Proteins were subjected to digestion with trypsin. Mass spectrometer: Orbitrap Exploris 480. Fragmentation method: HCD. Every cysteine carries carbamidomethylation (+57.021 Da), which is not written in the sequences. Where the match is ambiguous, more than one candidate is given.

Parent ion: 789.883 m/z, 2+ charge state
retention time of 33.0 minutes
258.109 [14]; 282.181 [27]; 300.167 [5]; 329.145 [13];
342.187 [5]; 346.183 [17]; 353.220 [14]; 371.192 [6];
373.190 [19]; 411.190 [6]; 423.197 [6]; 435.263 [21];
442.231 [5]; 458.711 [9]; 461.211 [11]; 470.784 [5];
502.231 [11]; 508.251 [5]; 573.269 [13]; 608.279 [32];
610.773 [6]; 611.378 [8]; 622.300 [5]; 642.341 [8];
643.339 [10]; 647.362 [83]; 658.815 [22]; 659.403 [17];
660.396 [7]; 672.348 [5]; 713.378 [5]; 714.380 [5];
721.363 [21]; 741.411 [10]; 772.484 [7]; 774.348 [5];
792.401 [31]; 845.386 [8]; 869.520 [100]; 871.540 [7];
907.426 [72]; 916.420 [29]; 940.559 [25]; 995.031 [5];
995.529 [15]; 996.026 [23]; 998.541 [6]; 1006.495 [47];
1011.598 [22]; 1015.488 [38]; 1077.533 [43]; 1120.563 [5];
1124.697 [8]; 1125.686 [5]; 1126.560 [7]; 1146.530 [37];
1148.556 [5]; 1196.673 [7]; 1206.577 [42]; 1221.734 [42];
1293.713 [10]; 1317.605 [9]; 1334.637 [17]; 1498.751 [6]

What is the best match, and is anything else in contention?
MLQEAVDALFDNGR (confidence 0.99)

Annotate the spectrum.
y8 at 907.426 | y9 at 1006.495 | y10 at 1077.533 | y11 at 1206.577 | y5 at 608.279 | y7 at 792.401 | y12-H2O++ at 658.815 | y6 at 721.363 | b3 at 373.190 | y12 at 1334.637 | y3 at 346.183 | b5 at 573.269 | QEA internal at 329.145 | y4 at 461.211 | b4 at 502.231 | y12-NH3 at 1317.605 | LQE internal at 371.192 | LQEA internal at 442.231

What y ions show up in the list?
y3, y4, y5, y6, y7, y8, y9, y10, y11 and y12.

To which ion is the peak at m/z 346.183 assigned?
m/z 346.183 is due to y3, that is, the last 3 residues (NGR), charge 1+.